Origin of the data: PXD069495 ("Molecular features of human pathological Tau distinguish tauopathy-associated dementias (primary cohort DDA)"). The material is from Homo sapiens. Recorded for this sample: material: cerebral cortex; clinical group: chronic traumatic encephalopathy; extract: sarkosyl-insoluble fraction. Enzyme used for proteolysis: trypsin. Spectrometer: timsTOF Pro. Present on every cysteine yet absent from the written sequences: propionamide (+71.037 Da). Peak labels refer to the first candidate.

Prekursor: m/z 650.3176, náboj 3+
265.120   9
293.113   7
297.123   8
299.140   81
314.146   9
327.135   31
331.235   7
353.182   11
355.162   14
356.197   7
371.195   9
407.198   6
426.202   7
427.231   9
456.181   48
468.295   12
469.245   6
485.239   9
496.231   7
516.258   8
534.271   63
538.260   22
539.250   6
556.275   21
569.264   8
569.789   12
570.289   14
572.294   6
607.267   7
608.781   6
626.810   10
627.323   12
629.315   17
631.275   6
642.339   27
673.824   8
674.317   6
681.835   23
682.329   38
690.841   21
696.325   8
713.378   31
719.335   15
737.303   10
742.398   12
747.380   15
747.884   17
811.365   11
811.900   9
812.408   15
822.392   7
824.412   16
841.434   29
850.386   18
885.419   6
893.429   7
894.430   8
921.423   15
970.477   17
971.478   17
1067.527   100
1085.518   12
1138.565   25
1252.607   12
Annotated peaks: 265.120 (internal YE-CO), 293.113 (internal YE), 299.140 (a2+), 314.146 (internal QNA), 327.135 (b2+), 331.235 (y3+), 353.182 (internal EIQ-H2O), 355.162 (internal PEQ), 356.197 (internal IQN), 371.195 (internal EIQ), 426.202 (internal APEQ), 427.231 (internal IQNA), 456.181 (b3+), 468.295 (y4+), 485.239 (internal EIQN), 496.231 (internal ACHL), 534.271 (y9++), 569.264 (b4+), 569.789 (y10++), 570.289 (y10++ M+1), 626.810 (y11++), 642.339 (y5+), 681.835 (y12-H2O++), 682.329 (y12-NH3++), 690.841 (y12++), 713.378 (y6+), 737.303 (internal PEQACH), 747.380 (y13++), 747.884 (y13++ M+1), 811.365 (b6+), 811.900 (y14++), 812.408 (y14++ M+1), 824.412 (y7-NH3+), 841.434 (y7+), 893.429 (y15++), 970.477 (y8+), 971.478 (y8+ M+1), 1067.527 (y9+), 1138.565 (y10+), 1252.607 (y11+)
Candidate: YYEIQNAPEQACHLAK
Estimated probability: 0.99
Also possible: none
Modifications: only the fixed ones
Formula: C86H129N23O27S
Precursor error: +8.2 ppm
Intensity explained: 77%
Backbone bonds with an ion: 13 of 15
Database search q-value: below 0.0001
Precursor neutral mass: 1947.931 Da
Cleavage: one end was not made by the enzyme